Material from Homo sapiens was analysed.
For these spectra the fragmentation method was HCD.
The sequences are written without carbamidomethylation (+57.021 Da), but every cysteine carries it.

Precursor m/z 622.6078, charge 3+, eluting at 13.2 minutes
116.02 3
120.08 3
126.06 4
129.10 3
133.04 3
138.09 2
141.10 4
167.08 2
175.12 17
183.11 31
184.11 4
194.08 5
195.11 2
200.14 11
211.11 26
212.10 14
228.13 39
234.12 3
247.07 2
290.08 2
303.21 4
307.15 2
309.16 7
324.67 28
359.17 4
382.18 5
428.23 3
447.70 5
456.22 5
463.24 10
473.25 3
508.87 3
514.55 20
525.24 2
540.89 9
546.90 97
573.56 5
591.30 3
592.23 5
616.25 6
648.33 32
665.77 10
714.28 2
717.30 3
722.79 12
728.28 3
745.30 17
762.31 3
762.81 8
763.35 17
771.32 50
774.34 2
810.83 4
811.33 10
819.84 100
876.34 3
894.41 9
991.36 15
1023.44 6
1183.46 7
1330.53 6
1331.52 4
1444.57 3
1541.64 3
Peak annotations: 175.12 y1 +R | 303.21 y2 +K | 463.24 y3 +C | 591.30 y4 +Q | 648.33 y5 +G | 324.67 y5^2 | 763.35 y6 +D | 382.18 y6^2 | 447.70 y7^2 +M | 1023.44 y8 +E | 1183.46 y9 +C | 592.23 y9^2 | 1330.53 y10 +F | 665.77 y10^2 | 1444.57 y11 +N | 722.79 y11^2 | 1541.64 y12 +P | 771.32 y12^2 | 514.55 y12^3 | 819.84 y13^2 +P | 546.90 y13^3 | 228.13 b2 +LN | 714.28 y11-17^2 | 762.31 y12-18^2 | 762.81 y12-17^2 | 810.83 y13-18^2 | 811.33 y13-17^2 | 211.11 b2-17 | 200.14 a2 | 184.11 int(NP-28) | 195.11 int(PP) | 212.10 int(NP) | 247.07 int(MD) | 290.08 int(CE) | 309.16 int(NPP) | 359.17 int(PNF) | 456.22 int(PPNF) | 616.25 int(PPNFC) | 745.30 int(PPNFCE) | 120.08 F immonium | 133.04 C(cam) immonium
Peptide matches:
  LNPPNFCEMDGQCKR - 99%
Chemical formula: C76H120N24O25S3 | Precursor error: -0.2 ppm | From protein: Antileukoproteinase (SLPI, P03973) | Position in protein: 99-113 | Taxon: Homo sapiens